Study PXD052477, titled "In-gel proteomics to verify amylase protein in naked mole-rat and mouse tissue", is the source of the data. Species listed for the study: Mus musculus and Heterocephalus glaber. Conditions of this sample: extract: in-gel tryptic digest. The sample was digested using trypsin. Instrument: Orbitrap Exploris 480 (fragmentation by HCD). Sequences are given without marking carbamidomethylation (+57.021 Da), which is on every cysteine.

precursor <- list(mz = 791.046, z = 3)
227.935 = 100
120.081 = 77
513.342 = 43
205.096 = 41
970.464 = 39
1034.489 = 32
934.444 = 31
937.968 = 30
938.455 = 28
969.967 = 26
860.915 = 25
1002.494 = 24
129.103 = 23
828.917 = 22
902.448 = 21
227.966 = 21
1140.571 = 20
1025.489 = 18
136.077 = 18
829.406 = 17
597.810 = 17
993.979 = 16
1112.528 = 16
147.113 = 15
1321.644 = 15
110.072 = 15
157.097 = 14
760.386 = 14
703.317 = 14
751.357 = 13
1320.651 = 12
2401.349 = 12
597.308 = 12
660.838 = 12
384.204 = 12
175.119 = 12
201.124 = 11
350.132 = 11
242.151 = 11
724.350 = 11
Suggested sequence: FGVEAFSDCLRYEM[Oxidation]HPLGVK (prob. 0.90)
PTMs: oxidation on M14
Chemical formula: C106H159N27O31S2
Calculated monoisotopic mass: 2370.1137 Da
Source protein: D-beta-hydroxybutyrate dehydrogenase, mitochondrial (Bdh1, G5ALD6)
Precursor neutral mass: 2370.116 Da
Stretches of unproven order: S7-H15, P16-V19
Marked peaks: 110.072 [imm. H], 120.081 [imm. F], 129.103 [y1-H2O+], 136.077 [imm. Y], 147.113 [y1+], 157.097 [internal-GV], 205.096 [b2+], 350.132 [internal-FSD], 513.342 [y5+], 751.357 [y12-NH3++], 828.917 [y14-CH4SO++], 860.915 [y14++], 902.448 [y15-CH4SO++], 934.444 [y15++], 937.968 [y16-CH4SO++], 969.967 [y16++], 970.464 [y16++ isotope], 1002.494 [y17-CH4SO++], 1025.489 [y17-H2O++], 1034.489 [y17++], 1112.528 [y19++]